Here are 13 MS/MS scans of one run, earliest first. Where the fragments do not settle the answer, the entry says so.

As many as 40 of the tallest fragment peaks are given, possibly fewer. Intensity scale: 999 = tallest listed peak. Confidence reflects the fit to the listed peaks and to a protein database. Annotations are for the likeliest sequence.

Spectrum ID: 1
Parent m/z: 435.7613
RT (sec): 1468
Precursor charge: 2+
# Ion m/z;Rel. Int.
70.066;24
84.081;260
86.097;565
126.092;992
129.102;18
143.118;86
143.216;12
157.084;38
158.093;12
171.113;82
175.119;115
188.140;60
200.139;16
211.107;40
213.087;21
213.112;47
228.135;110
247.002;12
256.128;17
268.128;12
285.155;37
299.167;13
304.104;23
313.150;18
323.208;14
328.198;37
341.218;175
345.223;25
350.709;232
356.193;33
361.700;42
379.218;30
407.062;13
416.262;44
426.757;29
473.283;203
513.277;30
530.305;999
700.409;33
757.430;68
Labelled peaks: 175.119 (y1), 416.262 (y3), 473.283 (y4), 700.409 (y6), 350.709 (y6 2+), 757.430 (y7), 379.218 (y7 2+), 171.113 (b2), 285.155 (b3), 158.093 (y1-NH3), 268.128 (b3-NH3), 143.118 (a2), 426.757 (precursor-H2O 2+), 86.097 (imm L/I)
Top hit: LGNLGK(+56.03)GR 0.65; none of these 0.35
Precursor neutral mass: 869.508 Da

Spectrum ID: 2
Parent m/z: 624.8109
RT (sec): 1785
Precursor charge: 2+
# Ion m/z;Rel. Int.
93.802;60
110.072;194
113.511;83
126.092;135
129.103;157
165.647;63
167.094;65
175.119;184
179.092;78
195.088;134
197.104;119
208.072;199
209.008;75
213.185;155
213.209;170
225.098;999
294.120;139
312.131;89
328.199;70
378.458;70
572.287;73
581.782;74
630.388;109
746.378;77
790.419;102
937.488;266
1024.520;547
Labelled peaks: 175.119 (y1), 630.388 (y5), 790.419 (y6), 937.488 (y7), 1024.520 (y8), 225.098 (b2), 312.131 (b3), 328.199 (y2-NH3), 572.287 (y9-H2O 2+), 294.120 (b3-H2O), 197.104 (a2), 110.072 (imm H), 126.092 (imm K(ac)-NH3)
Top hit: SHSFC(+57.02)SVVK(+42.01)R 0.99
Theoretical neutral mass: 1247.6081 Da
Bond coverage: 5 of 9
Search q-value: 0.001
Source protein: Swi5-dependent recombination DNA repair protein 1 homolog (Sfr1, Q8BP27)
Taxon: Mus musculus
Precursor neutral mass: 1247.607 Da

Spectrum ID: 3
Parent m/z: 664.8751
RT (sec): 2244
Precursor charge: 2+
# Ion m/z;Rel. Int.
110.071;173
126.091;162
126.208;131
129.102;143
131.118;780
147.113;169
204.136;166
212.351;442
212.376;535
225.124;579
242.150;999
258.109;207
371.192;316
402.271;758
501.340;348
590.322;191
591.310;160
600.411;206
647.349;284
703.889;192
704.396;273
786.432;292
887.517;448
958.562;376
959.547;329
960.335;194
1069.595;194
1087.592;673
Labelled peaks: 147.113 (y1), 402.271 (y3), 501.340 (y4), 600.411 (y5), 887.517 (y8), 958.562 (y9), 1087.592 (y10), 242.150 (b2), 371.192 (b3), 129.102 (y1-H2O), 1069.595 (y10-H2O), 225.124 (b2-NH3), 258.109 (internal QE)
Top hit: IQEAGTEVVK(+56.03)AK 0.90
Theoretical neutral mass: 1327.7347 Da
Bond coverage: 7 of 11
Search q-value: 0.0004
Source protein: Malate dehydrogenase, mitochondrial (Mdh2, P08249)
Taxon: Mus musculus
Precursor neutral mass: 1327.736 Da

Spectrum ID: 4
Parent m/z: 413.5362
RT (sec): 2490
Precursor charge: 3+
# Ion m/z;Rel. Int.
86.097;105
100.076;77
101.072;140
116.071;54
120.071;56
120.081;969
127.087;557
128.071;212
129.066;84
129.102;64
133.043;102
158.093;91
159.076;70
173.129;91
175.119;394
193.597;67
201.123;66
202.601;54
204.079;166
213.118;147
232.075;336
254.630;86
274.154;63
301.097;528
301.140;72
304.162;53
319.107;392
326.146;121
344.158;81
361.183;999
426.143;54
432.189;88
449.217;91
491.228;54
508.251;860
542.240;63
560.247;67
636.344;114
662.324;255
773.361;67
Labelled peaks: 175.119 (y1), 304.162 (y2), 361.183 (y3), 508.251 (y4), 254.630 (y4 2+), 232.075 (b2), 319.107 (b3), 432.189 (b4), 560.247 (b5), 158.093 (y1-NH3), 344.158 (y3-NH3), 491.228 (y4-NH3), 301.097 (b3-H2O), 542.240 (b5-H2O), 133.043 (a1), 204.079 (a2), 159.076 (internal AS), 173.129 (internal SI-CO), 201.123 (internal SI), 86.097 (imm L/I), 101.072 (imm Q), 120.081 (imm F)
Top hit: C(+57.02)ASIQK(+42.01)FGER with an M+1 precursor 0.75; C(+57.02)ASLQK(+42.01)FGER with an M+1 precursor 0.10
Precursor neutral mass: 1237.587 Da (M+1 peak)

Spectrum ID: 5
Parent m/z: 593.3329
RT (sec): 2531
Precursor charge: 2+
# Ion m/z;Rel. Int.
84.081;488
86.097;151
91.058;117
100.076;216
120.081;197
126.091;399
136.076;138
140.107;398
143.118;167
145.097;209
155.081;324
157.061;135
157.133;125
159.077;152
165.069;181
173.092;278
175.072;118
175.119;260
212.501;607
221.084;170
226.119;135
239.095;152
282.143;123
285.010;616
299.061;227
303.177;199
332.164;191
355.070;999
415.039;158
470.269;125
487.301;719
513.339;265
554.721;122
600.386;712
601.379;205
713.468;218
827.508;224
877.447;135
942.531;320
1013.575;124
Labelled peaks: 175.119 (y1), 303.177 (y2), 487.301 (y3), 600.386 (y4), 713.468 (y5), 827.508 (y6), 942.531 (y7), 1013.575 (y8), 173.092 (b2), 470.269 (y3-NH3), 155.081 (b2-H2O), 226.119 (b3-H2O), 145.097 (a2), 86.097 (imm L/I)
Top hit: ATADNLIK(+56.03)QR 0.90
Theoretical neutral mass: 1184.6513 Da
Bond coverage: 8 of 9
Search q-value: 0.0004
Source protein: Enoyl-CoA delta isomerase 1, mitochondrial (Eci1, P42125)
Taxon: Mus musculus
Precursor neutral mass: 1184.651 Da

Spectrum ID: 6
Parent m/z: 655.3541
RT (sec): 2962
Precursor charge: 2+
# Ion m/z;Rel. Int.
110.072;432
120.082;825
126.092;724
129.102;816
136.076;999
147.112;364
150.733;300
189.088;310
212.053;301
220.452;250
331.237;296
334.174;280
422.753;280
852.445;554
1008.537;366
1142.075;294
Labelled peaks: 147.112 (y1), 331.237 (y2), 852.445 (y7), 1008.537 (y9), 189.088 (b2), 129.102 (y1-H2O), 136.076 (imm Y)
Top hit: STIGVDGSVYK(+56.03)K 0.40; none of these 0.60
Precursor neutral mass: 1308.694 Da

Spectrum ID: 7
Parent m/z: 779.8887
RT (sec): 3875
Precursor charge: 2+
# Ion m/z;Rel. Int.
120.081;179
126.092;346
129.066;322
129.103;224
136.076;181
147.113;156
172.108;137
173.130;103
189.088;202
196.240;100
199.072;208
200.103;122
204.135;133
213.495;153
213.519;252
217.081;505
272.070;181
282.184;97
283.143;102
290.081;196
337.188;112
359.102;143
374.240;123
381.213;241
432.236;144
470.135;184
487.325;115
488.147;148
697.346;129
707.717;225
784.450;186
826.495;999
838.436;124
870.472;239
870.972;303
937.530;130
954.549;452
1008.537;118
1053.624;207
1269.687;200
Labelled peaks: 432.236 (y3), 826.495 (y6), 954.549 (y7), 1053.624 (y8), 1269.687 (y10), 290.081 (b2), 937.530 (y7-NH3), 272.070 (b2-H2O), 359.102 (b3-H2O), 488.147 (b4-H2O)
Top hit: EC(+57.02)SEVQPK(+56.03)LWAR 0.40; none of these 0.60
Precursor neutral mass: 1557.763 Da

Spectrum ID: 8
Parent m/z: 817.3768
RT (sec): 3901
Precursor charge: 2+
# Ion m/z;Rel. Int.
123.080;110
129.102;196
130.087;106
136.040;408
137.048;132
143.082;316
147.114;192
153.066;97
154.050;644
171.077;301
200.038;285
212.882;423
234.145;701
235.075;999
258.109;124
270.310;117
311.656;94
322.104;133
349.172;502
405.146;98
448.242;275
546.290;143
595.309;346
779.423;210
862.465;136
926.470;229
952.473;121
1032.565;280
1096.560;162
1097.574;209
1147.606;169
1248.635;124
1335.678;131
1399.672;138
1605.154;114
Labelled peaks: 147.114 (y1), 234.145 (y2), 349.172 (y3), 448.242 (y4), 595.309 (y5), 926.470 (y7), 1096.560 (y9), 1399.672 (y12), 235.075 (b2), 322.104 (b3), 129.102 (y1-H2O), 130.087 (y1-NH3), 171.077 (b2-CH4SO), 258.109 (b3-CH4SO), 405.146 (b4-H2O)
Top hit: SM(+15.99)STDGLMK(+72.02)FVDSK 0.75; none of these 0.25
Precursor neutral mass: 1632.739 Da

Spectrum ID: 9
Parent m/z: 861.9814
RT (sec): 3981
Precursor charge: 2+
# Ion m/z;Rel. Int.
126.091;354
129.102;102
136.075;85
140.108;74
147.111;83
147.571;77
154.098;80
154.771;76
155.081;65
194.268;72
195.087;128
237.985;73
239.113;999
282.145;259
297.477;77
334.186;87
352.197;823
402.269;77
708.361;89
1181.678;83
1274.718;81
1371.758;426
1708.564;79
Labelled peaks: 147.111 (y1), 402.269 (y3), 1274.718 (y12), 1371.758 (y13), 239.113 (b2), 352.197 (b3), 129.102 (y1-H2O), 334.186 (b3-H2O), 155.081 (internal PG)
Top hit: THLPGFVEQAGALK(+56.03)AK 0.40; none of these 0.60
Precursor neutral mass: 1721.948 Da

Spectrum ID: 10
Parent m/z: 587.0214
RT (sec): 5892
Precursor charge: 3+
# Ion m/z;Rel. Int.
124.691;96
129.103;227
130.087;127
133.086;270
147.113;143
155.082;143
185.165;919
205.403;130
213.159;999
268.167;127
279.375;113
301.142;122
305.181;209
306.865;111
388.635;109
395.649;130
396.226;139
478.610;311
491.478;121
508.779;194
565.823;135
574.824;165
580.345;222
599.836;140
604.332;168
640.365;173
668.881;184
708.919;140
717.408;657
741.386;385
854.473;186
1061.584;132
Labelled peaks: 147.113 (y1), 305.181 (y3), 604.332 (y6), 741.386 (y7), 854.473 (y8), 640.365 (y11 2+), 668.881 (y12 2+), 717.408 (y13 2+), 478.610 (y13 3+), 213.159 (b2), 129.103 (y1-H2O), 130.087 (y1-NH3), 574.824 (y10-H2O 2+), 185.165 (a2), 155.082 (internal PG), 268.167 (internal LPG), 396.226 (internal PGLQ), 580.345 (internal PGLQK(+56.03))
Top hit: VLLPGLQK(+56.03)LHDALSAK 0.85; none of these 0.15
Theoretical neutral mass: 1758.0404 Da
Bond coverage: 9 of 15
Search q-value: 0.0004
Source protein: Fumarate hydratase, mitochondrial (Fh, P97807)
Taxon: Mus musculus
Precursor neutral mass: 1758.042 Da

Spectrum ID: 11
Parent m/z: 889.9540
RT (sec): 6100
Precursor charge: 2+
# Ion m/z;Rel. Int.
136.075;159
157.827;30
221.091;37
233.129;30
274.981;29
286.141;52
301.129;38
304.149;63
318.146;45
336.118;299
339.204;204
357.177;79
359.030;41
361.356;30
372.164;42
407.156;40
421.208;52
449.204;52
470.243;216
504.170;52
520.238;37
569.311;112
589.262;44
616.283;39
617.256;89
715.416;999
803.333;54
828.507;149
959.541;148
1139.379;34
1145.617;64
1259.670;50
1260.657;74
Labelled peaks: 715.416 (y6), 828.507 (y7), 959.541 (y8), 1145.617 (y9), 1259.670 (y10), 221.091 (b2), 336.118 (b3), 449.204 (b4), 520.238 (b5), 617.256 (b6-NH3), 803.333 (b7-NH3), 421.208 (a4), 286.141 (internal GDL), 301.129 (internal NW), 339.204 (internal PGK(+56.03)), 357.177 (internal GDLA), 372.164 (internal ANW), 470.243 (internal PGK(+56.03)M), 569.311 (internal PGK(+56.03)MV), 136.075 (imm Y)
Top hit: YGDLANWMIPGK(+56.03)MVK 0.75; YGDLANWMIPGKMVK(+56.03) 0.15; none of these 0.10
Source protein: Succinyl-CoA:3-ketoacid coenzyme A transferase 1, mitochondrial (Oxct1, Q9D0K2)
Taxon: Mus musculus
Precursor neutral mass: 1777.893 Da

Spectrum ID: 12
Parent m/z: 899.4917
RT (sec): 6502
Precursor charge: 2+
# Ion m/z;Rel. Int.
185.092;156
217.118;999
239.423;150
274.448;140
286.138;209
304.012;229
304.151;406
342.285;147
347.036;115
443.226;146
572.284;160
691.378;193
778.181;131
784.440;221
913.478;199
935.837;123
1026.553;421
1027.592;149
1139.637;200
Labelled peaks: 217.118 (y2), 304.151 (y3), 572.284 (b5), 784.440 (b7), 913.478 (b8), 1026.553 (b9), 1139.637 (b10), 691.378 (b12 2+), 286.138 (y3-H2O), 185.092 (internal SP), 443.226 (internal NQIS)
Top hit: FLSHSLVELLNQISPT 0.99
Theoretical neutral mass: 1796.9672 Da
Bond coverage: 8 of 15
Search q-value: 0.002
Source protein: Clustered mitochondria protein homolog (Cluh, Q5SW19)
Taxon: Mus musculus
Precursor neutral mass: 1796.969 Da

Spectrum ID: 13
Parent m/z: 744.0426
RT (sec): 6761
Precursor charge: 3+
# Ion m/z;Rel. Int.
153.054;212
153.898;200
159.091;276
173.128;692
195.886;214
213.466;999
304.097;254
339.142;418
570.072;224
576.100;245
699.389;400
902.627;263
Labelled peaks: none
Top hit: no peptide assigned
Precursor neutral mass: 2229.106 Da

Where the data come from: The sample comes from Mus musculus. Digestion of the proteins employed trypsin. Instrument: Q Exactive HF.